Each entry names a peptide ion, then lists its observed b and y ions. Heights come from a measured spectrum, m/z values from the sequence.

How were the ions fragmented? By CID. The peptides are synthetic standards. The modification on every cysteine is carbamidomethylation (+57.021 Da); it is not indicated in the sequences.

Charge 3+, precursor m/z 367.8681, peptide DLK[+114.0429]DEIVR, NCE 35
* 137.60 Th / 10 = y2^2
* 175.12 Th / 80 = y1
* 194.14 Th / 70 = y3^2
* 229.12 Th / 370 = b2
* 236.13 Th / 130 = b3^2
* 258.66 Th / 10 = y4^2
* 274.19 Th / 609 = y2
* 293.65 Th / 120 = b4^2
* 316.17 Th / 100 = y5^2
* 358.17 Th / 320 = b5^2
* 387.27 Th / 529 = y3
* 414.71 Th / 190 = b6^2
* 437.24 Th / 999 = y6^2
* 464.24 Th / 20 = b7^2
* 471.26 Th / 110 = b3
* 493.79 Th / 230 = y7^2
* 516.31 Th / 100 = y4
* 586.28 Th / 50 = b4
* 631.34 Th / 90 = y5
* 715.33 Th / 80 = b5

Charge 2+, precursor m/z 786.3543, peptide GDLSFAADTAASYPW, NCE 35
* 302.15 Th / 392 = y2
* 373.17 Th / 39 = b4
* 465.21 Th / 157 = y3
* 520.24 Th / 98 = b5
* 552.25 Th / 118 = y4
* 591.28 Th / 999 = b6
* 623.28 Th / 118 = y5
* 662.31 Th / 333 = b7
* 694.32 Th / 98 = y6
* 777.34 Th / 509 = b8
* 795.37 Th / 39 = y7
* 878.39 Th / 59 = b9
* 910.39 Th / 294 = y8
* 949.43 Th / 118 = b10
* 981.43 Th / 137 = y9
* 1020.46 Th / 176 = b11
* 1052.47 Th / 137 = y10
* 1107.50 Th / 176 = b12
* 1199.54 Th / 78 = y11
* 1270.56 Th / 333 = b13
* 1286.57 Th / 39 = y12
* 1367.61 Th / 98 = b14

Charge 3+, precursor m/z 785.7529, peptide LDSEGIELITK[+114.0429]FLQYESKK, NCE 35
* 229.12 Th / 40 = b2
* 316.15 Th / 30 = b3
* 362.24 Th / 20 = y3
* 445.19 Th / 40 = b4
* 448.25 Th / 20 = y7^2
* 491.28 Th / 30 = y4
* 502.21 Th / 30 = b5
* 521.78 Th / 20 = y8^2
* 615.30 Th / 40 = b6
* 642.85 Th / 30 = y9^2
* 654.35 Th / 60 = y5
* 657.35 Th / 20 = b11^2
* 693.37 Th / 110 = y10^2
* 730.89 Th / 20 = b12^2
* 744.34 Th / 50 = b7
* 749.92 Th / 160 = y11^2
* 806.46 Th / 240 = y12^2
* 857.43 Th / 20 = b8
* 870.98 Th / 709 = y13^2
* 895.49 Th / 50 = y7
* 927.52 Th / 280 = y14^2
* 956.03 Th / 989 = y15^2
* 970.51 Th / 30 = b9
* 997.51 Th / 10 = b16^2
* 1020.55 Th / 330 = y16^2
* 1041.03 Th / 20 = b17^2
* 1042.56 Th / 40 = y8
* 1064.07 Th / 999 = y17^2
* 1071.56 Th / 10 = b10
* 1105.07 Th / 20 = b18^2
* 1121.58 Th / 290 = y18^2
* 1385.74 Th / 20 = y10

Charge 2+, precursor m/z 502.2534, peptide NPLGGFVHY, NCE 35
* 182.08 Th / 20 = y1
* 212.10 Th / 180 = b2
* 319.14 Th / 100 = y2
* 325.19 Th / 360 = b3
* 382.21 Th / 90 = b4
* 396.71 Th / 170 = y7^2
* 411.72 Th / 160 = b8^2
* 418.21 Th / 60 = y3
* 439.23 Th / 10 = b5
* 445.23 Th / 500 = y8^2
* 565.28 Th / 50 = y4
* 586.30 Th / 20 = b6
* 622.30 Th / 240 = y5
* 679.32 Th / 999 = y6
* 685.37 Th / 40 = b7
* 792.40 Th / 170 = y7
* 822.43 Th / 20 = b8